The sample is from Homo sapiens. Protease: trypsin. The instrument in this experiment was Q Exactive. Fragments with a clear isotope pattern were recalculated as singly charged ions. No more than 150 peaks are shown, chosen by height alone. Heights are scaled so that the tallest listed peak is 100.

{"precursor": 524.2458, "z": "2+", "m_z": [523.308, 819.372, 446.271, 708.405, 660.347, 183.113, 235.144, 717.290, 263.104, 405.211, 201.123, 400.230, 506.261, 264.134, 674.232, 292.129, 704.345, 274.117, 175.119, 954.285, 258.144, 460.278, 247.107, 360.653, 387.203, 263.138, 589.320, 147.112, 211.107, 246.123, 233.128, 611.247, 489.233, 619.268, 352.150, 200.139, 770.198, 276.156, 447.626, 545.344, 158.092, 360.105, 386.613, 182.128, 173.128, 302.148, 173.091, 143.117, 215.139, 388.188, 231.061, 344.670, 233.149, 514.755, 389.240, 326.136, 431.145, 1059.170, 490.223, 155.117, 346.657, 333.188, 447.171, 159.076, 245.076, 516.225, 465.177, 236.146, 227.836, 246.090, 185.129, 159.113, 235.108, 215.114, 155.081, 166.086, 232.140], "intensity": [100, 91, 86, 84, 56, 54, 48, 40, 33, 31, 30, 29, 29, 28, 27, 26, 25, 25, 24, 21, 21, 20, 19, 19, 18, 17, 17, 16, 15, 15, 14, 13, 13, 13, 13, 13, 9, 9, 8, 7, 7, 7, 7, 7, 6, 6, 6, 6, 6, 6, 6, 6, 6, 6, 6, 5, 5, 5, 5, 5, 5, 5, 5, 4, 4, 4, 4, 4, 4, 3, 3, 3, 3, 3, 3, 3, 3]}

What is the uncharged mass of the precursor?
M = (m/z − 1.00728) × 2 = 1046.477 Da.

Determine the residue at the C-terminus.
K = lysine.

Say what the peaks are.
147.11 = y1 +K; 276.16 = y2 +E; 389.24 = y3 +L; 460.28 = y4 +A; 589.32 = y5 +E; 704.35 = y6 +D; 819.37 = y7 +D; 258.14 = y2-H2O; 211.11 = b2-H2O; 326.14 = b3-H2O; 201.12 = a2; 360.11 = internal-DDE; 431.15 = internal-DDEA

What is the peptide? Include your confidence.
- EVDDEALEK (99%)

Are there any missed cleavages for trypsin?
Zero missed sites.

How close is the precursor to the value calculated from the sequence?
Theory gives m/z 524.2457; the error is then +0.3 ppm.

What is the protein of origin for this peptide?
Beta-lactoglobulin (LGB, P02754, Bos taurus), residues 143 to 151.

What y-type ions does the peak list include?
y1, y2, y3, y4, y5, y6 and y7.